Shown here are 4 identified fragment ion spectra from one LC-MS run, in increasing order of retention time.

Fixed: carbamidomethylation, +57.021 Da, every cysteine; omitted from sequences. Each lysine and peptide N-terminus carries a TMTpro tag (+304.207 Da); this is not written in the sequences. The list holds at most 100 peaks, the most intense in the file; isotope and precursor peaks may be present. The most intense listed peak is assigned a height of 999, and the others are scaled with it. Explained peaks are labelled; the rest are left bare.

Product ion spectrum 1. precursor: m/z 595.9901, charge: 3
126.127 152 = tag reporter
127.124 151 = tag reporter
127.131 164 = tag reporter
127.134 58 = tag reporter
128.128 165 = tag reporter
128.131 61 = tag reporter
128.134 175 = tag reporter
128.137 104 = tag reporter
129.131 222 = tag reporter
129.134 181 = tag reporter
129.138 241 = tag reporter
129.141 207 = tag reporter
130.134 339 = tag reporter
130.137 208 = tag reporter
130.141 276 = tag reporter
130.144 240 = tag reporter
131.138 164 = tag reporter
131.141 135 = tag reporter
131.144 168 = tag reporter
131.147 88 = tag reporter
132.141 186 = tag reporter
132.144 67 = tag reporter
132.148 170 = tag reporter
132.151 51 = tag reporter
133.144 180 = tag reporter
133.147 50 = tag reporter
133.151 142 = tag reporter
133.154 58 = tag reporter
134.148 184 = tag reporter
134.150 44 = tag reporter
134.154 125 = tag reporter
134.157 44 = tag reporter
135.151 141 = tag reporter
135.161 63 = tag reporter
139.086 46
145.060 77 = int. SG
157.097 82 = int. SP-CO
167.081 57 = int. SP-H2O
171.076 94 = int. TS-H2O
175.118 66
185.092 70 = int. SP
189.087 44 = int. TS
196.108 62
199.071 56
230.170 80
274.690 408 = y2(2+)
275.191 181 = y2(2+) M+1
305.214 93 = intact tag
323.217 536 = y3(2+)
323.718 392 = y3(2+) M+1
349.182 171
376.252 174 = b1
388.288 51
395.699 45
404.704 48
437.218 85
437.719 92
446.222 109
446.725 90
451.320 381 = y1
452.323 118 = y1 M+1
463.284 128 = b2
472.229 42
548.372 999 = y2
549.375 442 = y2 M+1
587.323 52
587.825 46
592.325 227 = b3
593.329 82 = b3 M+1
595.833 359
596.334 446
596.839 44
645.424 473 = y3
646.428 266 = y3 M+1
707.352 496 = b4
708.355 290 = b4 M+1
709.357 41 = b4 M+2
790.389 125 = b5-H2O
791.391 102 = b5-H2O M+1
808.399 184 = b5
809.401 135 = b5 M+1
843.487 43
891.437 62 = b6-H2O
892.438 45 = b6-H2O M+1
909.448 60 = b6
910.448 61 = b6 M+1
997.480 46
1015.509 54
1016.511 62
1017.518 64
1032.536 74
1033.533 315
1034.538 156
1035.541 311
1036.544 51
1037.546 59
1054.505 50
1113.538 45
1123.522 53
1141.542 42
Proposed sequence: ASEDTTSGSPPK selected as M+1
Chance of being right: 99%
Share of listed intensity explained: 78%
Protein: Apoptosis inhibitor 5 (API5, Q9BZZ5)

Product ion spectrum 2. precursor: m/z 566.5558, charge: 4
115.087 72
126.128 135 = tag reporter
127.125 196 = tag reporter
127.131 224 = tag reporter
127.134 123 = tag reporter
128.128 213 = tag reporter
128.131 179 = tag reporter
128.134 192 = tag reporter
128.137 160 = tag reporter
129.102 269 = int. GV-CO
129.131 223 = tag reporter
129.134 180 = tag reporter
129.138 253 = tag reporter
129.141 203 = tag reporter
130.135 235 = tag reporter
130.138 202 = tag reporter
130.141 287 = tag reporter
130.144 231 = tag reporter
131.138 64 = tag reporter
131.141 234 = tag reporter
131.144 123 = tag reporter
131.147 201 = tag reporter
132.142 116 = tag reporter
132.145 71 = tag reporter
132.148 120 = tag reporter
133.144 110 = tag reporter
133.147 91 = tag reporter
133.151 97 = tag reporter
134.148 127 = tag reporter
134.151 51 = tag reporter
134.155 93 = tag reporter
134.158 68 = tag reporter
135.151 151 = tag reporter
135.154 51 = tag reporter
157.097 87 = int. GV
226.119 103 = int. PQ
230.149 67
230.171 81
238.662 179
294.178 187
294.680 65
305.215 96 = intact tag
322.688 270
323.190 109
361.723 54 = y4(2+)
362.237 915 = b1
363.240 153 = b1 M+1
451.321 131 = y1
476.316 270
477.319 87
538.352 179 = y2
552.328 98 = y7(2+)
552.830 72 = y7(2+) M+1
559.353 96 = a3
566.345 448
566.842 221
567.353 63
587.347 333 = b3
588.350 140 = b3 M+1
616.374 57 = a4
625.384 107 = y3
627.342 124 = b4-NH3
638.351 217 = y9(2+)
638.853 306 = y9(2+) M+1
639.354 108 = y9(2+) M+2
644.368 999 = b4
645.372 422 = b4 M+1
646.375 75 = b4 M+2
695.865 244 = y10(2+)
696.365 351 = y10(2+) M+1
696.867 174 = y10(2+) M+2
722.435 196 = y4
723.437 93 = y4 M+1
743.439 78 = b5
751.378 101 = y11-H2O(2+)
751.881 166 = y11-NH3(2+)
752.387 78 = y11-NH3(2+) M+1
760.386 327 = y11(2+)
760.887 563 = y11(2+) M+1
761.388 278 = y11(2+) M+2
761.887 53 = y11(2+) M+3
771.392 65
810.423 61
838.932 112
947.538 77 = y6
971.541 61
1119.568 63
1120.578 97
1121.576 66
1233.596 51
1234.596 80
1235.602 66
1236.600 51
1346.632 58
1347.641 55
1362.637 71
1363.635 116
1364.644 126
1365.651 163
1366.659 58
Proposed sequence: GPQGVEDGDRPQPSSK selected as M+1
Chance of being right: 99%
Share of listed intensity explained: 79%
Protein: Corrinoid adenosyltransferase MMAB (MMAB, Q96EY8)

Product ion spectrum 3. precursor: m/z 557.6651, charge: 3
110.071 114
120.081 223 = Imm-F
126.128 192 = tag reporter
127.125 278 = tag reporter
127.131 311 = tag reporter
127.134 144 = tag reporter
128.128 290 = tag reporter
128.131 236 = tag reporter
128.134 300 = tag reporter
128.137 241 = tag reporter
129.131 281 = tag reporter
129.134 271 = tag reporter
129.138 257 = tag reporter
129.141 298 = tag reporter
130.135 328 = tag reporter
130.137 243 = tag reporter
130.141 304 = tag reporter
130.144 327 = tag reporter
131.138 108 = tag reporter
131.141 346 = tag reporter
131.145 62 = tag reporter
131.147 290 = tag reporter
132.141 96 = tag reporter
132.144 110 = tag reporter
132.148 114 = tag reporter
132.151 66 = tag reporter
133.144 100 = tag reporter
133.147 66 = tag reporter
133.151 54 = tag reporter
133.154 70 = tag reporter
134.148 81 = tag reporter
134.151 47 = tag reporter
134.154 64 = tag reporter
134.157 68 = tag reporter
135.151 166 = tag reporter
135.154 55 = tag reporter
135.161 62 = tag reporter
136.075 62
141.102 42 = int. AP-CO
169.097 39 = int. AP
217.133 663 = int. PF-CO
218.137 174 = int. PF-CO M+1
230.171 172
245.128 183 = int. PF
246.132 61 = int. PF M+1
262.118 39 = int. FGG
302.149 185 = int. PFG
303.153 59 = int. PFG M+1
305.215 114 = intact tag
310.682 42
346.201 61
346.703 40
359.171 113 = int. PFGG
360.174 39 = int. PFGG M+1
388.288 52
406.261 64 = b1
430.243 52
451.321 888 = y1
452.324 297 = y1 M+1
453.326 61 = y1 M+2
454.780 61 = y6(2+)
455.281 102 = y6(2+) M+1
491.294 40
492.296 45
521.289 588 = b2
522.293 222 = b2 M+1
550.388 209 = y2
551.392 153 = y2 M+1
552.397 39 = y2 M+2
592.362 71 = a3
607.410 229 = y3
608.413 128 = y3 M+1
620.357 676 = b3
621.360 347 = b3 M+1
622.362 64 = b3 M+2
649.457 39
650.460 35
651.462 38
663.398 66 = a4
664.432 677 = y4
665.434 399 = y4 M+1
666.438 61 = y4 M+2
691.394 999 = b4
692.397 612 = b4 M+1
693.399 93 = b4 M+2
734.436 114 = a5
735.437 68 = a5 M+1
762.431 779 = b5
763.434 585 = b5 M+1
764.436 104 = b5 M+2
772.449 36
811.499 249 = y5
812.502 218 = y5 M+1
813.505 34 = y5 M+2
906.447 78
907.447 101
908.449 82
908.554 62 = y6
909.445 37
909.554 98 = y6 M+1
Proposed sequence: TDVAAPFGGVK selected as M+1
Chance of being right: 99%
Share of listed intensity explained: 94%
Protein: Mitochondrial 10-formyltetrahydrofolate dehydrogenase (ALDH1L2, Q3SY69)

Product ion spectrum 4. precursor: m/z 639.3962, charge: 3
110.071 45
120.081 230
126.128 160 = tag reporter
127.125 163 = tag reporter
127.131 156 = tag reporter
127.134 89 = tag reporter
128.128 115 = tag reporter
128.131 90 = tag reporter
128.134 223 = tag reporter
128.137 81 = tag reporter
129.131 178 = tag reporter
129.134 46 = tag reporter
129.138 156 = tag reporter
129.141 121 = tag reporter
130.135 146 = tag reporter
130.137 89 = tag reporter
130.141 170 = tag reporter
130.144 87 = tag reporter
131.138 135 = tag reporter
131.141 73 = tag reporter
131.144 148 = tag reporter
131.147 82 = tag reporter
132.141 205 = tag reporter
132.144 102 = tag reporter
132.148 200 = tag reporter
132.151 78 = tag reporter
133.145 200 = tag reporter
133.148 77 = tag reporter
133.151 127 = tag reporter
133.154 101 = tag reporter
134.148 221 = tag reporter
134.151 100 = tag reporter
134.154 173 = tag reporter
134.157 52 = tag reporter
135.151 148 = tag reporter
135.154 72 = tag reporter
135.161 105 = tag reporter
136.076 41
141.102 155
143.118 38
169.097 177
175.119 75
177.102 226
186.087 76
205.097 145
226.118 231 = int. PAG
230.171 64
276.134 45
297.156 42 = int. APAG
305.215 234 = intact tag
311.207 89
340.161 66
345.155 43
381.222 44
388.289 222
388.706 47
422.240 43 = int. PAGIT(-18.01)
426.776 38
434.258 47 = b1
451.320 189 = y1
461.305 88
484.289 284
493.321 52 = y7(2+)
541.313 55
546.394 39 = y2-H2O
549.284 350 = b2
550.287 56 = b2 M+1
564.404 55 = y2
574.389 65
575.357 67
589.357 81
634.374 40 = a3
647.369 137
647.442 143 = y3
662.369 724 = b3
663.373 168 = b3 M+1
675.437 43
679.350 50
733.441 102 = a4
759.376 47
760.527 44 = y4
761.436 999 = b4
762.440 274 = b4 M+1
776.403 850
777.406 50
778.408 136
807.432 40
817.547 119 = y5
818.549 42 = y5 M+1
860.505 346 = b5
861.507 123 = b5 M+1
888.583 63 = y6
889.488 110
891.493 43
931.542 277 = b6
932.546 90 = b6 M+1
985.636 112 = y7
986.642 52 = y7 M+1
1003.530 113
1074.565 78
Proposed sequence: EDLVVAPAGIT(-18.01)LK
Chance of being right: 90%
Share of listed intensity explained: 69%
Protein: Inosine-5'-monophosphate dehydrogenase 2 (IMPDH2, P12268)

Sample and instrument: Material from Homo sapiens was analysed. The study extends TMTpro isobaric tagging to a 35-plex set by adding deuterium-containing reporter variants, normalising non-deuterated and deuterated channels as separate sub-plexes joined by a bridge channel. The approach was applied to compare protein expression between human cell lines and to a cysteine chemoproteomics experiment for compounds binding Pin1 cysteine-113. Experimental condition: material: cells. The sample was digested using trypsin. MS2 fragmentation method: HCD.